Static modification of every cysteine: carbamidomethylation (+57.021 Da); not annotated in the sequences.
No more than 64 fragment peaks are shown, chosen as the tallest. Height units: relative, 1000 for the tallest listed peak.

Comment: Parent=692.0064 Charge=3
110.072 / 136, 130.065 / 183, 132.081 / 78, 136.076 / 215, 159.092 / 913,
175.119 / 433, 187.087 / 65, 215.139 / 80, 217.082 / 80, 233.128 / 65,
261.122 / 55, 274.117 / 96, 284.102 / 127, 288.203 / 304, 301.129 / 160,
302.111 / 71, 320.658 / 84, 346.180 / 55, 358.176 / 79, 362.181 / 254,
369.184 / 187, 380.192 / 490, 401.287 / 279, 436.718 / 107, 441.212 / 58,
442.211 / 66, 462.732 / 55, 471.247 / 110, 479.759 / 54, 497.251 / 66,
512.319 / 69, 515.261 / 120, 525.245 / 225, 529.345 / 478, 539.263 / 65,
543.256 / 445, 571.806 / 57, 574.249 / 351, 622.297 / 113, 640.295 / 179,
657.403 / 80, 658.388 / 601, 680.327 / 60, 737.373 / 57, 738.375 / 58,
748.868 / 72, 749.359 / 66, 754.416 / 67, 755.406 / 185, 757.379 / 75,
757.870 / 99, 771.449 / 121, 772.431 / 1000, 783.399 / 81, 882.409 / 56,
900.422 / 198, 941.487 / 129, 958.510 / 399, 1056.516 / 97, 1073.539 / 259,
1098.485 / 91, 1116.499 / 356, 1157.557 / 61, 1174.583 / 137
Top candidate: EIHYPPYTDWNQ[+0.9840]QLLR, fairly confident; else EIHYPPYTDWN[+0.9840]QQLLR, doubtful
Same sequence; the site is what is uncertain.
Modified residues: deamidation on Q12
Chemical formula: C96H136N24O28
Theoretical neutral mass: 2072.9956 Da
Explained intensity: 84%
Source protein: Aldehyde dehydrogenase family 3 member B2 (ALDH3B2, P48448)
Residues: 359-374
Order taken from the database: E1-H3
Labelled peaks (first sequence): 110.072 [H immonium] | 136.076 [Y immonium] | 159.092 [W immonium] | 175.119 [y1] | 215.139 [a2] | 217.082 [internal TD] | 233.128 [internal YP-CO] | 261.122 [internal YP] | 274.117 [internal DW-CO] | 288.203 [y2] | 301.129 [internal HY] | 302.111 [internal DW] | 320.658 [b5 2+] | 358.176 [internal YPP] | 362.181 [b3-H2O] | 369.184 [b6 2+] | 380.192 [b3] | 401.287 [y3] | 471.247 [y7-NH3 2+] | 479.759 [y7 2+] | 512.319 [y4-NH3] | 515.261 [a4] | 525.245 [b4-H2O] | 529.345 [y4] | 543.256 [b4] | 574.249 [internal PPYTD] | 622.297 [b5-H2O] | 658.388 [y5] | 755.406 [y6-NH3] | 757.379 [y12-H2O 2+] | 757.870 [y12-NH3 2+] | 772.431 [y6] | 882.409 [b7-H2O] | 900.422 [b7] | 941.487 [y7-NH3] | 958.510 [y7] | 1056.516 [y8-NH3] | 1073.539 [y8] | 1098.485 [b9-H2O] | 1116.499 [b9] | 1157.557 [y9-NH3] | 1174.583 [y9]

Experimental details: The biological source of the sample is Homo sapiens. The sample was digested using trypsin. Fragmentation type: HCD.